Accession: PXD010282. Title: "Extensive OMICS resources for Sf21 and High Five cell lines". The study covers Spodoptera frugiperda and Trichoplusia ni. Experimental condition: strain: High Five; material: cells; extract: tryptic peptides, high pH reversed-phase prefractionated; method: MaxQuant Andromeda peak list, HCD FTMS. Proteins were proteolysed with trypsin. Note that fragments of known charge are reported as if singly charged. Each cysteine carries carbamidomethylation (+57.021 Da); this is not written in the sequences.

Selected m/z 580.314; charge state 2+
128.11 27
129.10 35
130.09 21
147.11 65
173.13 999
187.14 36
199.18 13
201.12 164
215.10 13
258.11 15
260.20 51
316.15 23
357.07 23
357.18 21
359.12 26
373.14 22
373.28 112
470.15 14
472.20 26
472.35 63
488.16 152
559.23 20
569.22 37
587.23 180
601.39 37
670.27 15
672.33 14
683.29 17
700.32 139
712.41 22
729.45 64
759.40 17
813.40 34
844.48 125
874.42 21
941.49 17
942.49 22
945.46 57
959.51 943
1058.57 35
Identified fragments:
- y1-H2O, 129.10
- y1-NH3, 130.09
- y1, 147.11
- a2, 173.13
- b2, 201.12
- internal VD, 215.10
- internal QE, 258.11
- y2, 260.20
- b3, 316.15
- internal QEV, 357.18
- internal DDQ, 359.12
- internal DQE, 373.14
- y3, 373.28
- internal DQEV, 472.20
- y4, 472.35
- internal DDQE, 488.16
- b5, 559.23
- y5, 601.39
- b6-H2O, 670.27
- y6, 729.45
- y7, 844.48
- y8-H2O, 941.49
- y8, 959.51
- y9, 1058.57
Top hit: TVDDQEVLIK
Probability: 99%
PTMs: none
Intensity explained: 82%
Backbone bonds with an ion: 9 of 9
Observed mass: 1158.613 Da
Residues the ladder does not order: none